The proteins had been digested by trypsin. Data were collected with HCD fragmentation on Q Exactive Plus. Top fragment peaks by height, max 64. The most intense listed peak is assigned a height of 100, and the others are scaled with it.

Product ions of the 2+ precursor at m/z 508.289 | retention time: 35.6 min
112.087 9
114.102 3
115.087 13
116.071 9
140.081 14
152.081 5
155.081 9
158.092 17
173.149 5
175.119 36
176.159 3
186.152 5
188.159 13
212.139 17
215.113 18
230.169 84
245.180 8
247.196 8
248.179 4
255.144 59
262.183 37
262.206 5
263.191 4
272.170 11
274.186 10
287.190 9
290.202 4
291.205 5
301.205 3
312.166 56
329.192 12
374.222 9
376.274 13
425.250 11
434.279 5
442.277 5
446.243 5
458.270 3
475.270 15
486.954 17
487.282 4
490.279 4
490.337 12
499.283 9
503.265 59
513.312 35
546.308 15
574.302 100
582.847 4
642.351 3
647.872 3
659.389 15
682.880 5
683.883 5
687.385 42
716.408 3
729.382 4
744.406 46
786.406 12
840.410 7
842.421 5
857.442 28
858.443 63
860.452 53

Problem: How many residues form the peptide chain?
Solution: 8 amino acid residues.

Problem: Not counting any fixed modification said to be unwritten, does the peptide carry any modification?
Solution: Yep: a TMT 6/10/11-plex tag on the N-terminus.

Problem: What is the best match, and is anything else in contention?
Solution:
1. [TMT6plex]-GSEALGPR - 99%

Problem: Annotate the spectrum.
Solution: 175.12 y(1), 272.17 y(2), 329.19 y(3), 442.28 y(4), 513.31 y(5), 642.35 y(6), 729.38 y(7), 287.19 b(1), 374.22 b(2), 503.27 b(3), 574.30 b(4), 687.39 b(5), 744.41 b(6), 158.09 y(1)-NH3, 255.14 y(2)-NH3, 312.17 y(3)-NH3, 425.25 y(4)-NH3, 475.27 a(3), 546.31 a(4), 659.39 a(5), 716.41 a(6), 499.28 p-H2O²⁺, 155.08 int(GP), 112.09 imm. R-NH3, 230.17 whole tag

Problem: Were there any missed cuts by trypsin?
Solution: None were missed.